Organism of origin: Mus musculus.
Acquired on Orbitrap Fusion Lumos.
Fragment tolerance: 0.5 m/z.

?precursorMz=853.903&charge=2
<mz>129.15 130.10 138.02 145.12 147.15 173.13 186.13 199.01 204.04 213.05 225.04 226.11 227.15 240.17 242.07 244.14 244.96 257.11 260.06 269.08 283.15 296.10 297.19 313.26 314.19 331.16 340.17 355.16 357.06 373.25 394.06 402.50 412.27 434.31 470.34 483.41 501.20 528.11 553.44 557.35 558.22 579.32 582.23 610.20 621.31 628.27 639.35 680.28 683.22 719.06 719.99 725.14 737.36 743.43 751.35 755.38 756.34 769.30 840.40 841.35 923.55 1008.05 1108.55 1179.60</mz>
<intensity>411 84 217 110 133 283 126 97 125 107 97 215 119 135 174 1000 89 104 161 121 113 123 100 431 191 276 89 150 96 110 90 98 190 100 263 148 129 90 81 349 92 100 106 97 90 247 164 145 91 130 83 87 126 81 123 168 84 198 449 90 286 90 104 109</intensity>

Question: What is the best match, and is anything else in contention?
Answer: TASAVAGKT(ph)PDASPEPK, confident

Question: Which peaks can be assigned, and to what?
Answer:
129.15	y1-H2O
145.12	a2
147.15	y1
173.13	b2
226.11	y2-H2O
242.07	b3-H2O
244.14	y2
260.06	b3
313.26	b4-H2O
331.16	b4
355.16	y3-H2O
373.25	y3
412.27	b5-H2O
470.34	y4
501.20	b6
557.35	y5
628.27	y6
639.35	y12²⁺
719.06	y15-H3PO4²⁺
743.43	y7
840.40	y8
841.35	y8 M+1
1108.55	y11-H3PO4
1179.60	y12-H3PO4

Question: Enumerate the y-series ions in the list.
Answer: y1, y2, y3, y4, y5, y6, y7, y8 and y12.

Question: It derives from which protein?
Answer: 26S proteasome non-ATPase regulatory subunit 1 (Psmd1, Q3TXS7), residues 303 to 319.